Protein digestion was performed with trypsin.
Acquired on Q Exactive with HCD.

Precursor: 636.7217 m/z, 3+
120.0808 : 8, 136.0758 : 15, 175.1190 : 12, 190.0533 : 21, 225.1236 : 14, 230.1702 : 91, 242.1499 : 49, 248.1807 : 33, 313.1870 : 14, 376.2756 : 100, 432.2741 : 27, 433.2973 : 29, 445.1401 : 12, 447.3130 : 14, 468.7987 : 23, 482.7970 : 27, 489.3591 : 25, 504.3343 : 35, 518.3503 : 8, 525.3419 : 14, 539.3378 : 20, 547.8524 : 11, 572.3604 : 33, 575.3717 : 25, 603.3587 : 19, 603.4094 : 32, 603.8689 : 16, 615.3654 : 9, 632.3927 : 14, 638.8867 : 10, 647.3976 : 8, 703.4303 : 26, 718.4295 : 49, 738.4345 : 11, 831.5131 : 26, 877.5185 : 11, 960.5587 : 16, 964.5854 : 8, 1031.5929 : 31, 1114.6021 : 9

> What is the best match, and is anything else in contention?
- [TMT6plex]-K[TMT6plex]FETLQAQAGK[TMT6plex], probability 0.99

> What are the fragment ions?
ion	m/z
F immonium	120.0808
intact tag	230.1702
internal LQA	313.1870
y1	376.2756
b3(2+)	432.2741
y2	433.2973
b4(2+)	482.7970
y3	504.3343
b5(2+)	539.3378
y4-NH3	615.3654
y4	632.3927
b7(2+)	638.8867
y5	703.4303
b9(2+)	738.4345
b4	964.5854

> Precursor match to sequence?
m/z calculated: 636.7222. Resulting error: -0.8 ppm.

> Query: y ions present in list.
y1, y2, y3, y4 and y5.